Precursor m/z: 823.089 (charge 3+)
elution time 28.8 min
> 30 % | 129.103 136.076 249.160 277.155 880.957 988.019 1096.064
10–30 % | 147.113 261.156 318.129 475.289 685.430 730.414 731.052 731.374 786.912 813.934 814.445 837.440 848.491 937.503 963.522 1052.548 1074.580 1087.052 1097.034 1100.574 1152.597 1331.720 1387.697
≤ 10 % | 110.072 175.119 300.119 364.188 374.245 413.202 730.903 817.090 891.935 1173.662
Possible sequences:
1. YLSETLSTGKWTHDYPLTINK (0.99)
Modifications: none; Formula: C113H171N27O35; Calculated monoisotopic mass: 2466.2431 Da; Matched intensity: 81%; Bonds covered: 17 of 20; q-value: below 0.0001
Identified fragments:
m/z 147.113: y1
m/z 261.156: y2
m/z 374.245: y3
m/z 475.289: y4
m/z 685.430: y6
m/z 848.491: y7
m/z 963.522: y8
m/z 1100.574: y9
m/z 1387.697: y11
m/z 786.912: y13 2+
m/z 837.440: y14 2+
m/z 880.957: y15 2+
m/z 937.503: y16 2+
m/z 988.019: y17 2+
m/z 1052.548: y18 2+
m/z 1096.064: y19 2+
m/z 1152.597: y20 2+
m/z 277.155: b2
m/z 364.188: b3
m/z 891.935: b15 2+
m/z 129.103: y1-H2O
m/z 1087.052: y19-H2O 2+
m/z 249.160: a2
m/z 817.090: precursor-H2O 3+
m/z 300.119: int SET-H2O
m/z 318.129: int SET
m/z 110.072: H immonium
m/z 136.076: Y immonium

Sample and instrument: Organisms in this study: Nitratidesulfovibrio vulgaris str. Hildenborough and Methanococcus maripaludis S2. Experimental condition: treatment: monoculture; material: whole cells; medium: CCMA medium, anaerobic, 37 °C; time: stationary phase. The proteins underwent trypsin digestion. Precursors were fragmented using HCD; instrument: Orbitrap Exploris 480.